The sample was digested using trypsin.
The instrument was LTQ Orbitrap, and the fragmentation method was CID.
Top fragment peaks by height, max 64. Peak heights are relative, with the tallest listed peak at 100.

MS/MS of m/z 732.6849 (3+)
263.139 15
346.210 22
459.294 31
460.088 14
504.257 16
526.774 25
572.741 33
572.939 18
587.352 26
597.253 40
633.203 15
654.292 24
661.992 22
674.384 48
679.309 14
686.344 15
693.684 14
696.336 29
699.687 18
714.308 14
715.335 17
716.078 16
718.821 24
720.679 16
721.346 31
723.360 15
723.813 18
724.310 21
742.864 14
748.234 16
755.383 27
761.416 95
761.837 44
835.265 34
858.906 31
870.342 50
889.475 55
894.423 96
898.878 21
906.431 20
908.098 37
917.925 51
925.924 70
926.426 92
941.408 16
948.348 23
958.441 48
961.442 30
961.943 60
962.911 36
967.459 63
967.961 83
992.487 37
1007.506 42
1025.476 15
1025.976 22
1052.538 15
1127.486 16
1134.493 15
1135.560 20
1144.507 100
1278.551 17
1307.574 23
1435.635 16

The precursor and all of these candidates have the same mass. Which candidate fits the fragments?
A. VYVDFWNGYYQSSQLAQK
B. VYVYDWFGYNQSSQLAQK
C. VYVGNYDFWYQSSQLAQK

VYVGNYDFWYQSSQLAQK, listed as C.

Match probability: 99%
Explained peaks:
263.139 b2
346.210 y3
459.294 y4
526.774 y9(2+)
587.352 y5
674.384 y6
679.309 b6-17
696.336 b6
761.416 y7
889.475 y8
917.925 y15(2+)
941.408 b8-17
958.441 b8
967.459 y16(2+)
967.961 y16(2+) isotope
1052.538 y9
1127.486 b9-17
1144.507 b9
1307.574 b10
1435.635 b11